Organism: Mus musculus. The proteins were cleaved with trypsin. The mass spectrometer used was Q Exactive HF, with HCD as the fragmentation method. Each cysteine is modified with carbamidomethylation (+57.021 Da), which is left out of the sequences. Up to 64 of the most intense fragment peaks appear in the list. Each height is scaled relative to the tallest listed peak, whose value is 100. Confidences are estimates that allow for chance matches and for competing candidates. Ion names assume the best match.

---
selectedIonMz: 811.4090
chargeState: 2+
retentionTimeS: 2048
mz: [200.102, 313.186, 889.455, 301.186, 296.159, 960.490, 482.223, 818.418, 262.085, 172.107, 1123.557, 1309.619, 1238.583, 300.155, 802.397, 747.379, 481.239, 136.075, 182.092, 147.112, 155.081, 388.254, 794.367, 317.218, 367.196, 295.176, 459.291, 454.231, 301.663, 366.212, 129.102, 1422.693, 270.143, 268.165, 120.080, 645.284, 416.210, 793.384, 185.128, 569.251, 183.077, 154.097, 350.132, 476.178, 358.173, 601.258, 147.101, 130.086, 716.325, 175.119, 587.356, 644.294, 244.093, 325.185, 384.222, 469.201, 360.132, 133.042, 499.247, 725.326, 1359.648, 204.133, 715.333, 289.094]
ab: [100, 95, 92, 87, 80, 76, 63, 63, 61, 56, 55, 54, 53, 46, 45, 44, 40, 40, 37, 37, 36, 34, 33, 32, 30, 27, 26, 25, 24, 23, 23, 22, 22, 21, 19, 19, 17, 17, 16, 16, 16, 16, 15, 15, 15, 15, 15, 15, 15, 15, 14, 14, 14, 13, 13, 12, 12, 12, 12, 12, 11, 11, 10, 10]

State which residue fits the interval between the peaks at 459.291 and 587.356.
The two peaks differ by 128.065; this matches glutamine (Q), residue mass 128.059.

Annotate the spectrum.
m/z 147.11: y1+
m/z 317.22: y3+
m/z 388.25: y4+
m/z 459.29: y5+
m/z 587.36: y6+
m/z 747.38: y7+
m/z 818.42: y8+
m/z 889.46: y9+
m/z 960.49: y10+
m/z 1123.56: y11+
m/z 1238.58: y12+
m/z 1309.62: y13+
m/z 1422.69: y14+
m/z 200.10: b2+
m/z 313.19: b3+
m/z 384.22: b4+
m/z 499.25: b5+
m/z 129.10: y1-H2O+
m/z 130.09: y1-NH3+
m/z 182.09: b2-H2O+
m/z 183.08: b2-NH3+
m/z 295.18: b3-H2O+
m/z 296.16: b3-NH3+
m/z 366.21: b4-H2O+
m/z 367.20: b4-NH3+
m/z 481.24: b5-H2O+
m/z 482.22: b5-NH3+
m/z 644.29: b6-H2O+
m/z 645.28: b6-NH3+
m/z 715.33: b7-H2O+
m/z 716.33: b7-NH3+
m/z 172.11: a2+
m/z 802.40: precursor-H2O++
m/z 185.13: internal AL
m/z 289.09: internal CQ
m/z 300.16: internal LAD
m/z 350.13: internal ADY
m/z 360.13: internal ACQ
m/z 133.04: immonium C(cam)
m/z 136.08: immonium Y

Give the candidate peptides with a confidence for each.
QALADYAAACQAAGIK - fairly high, 90%

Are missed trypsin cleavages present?
Zero missed sites.

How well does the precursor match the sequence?
Error +6.4 ppm vs. calculated m/z 811.4038.

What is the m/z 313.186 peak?
At m/z 313.186 the ion is b3+, which denotes the first 3 residues (QAL), charge 1+.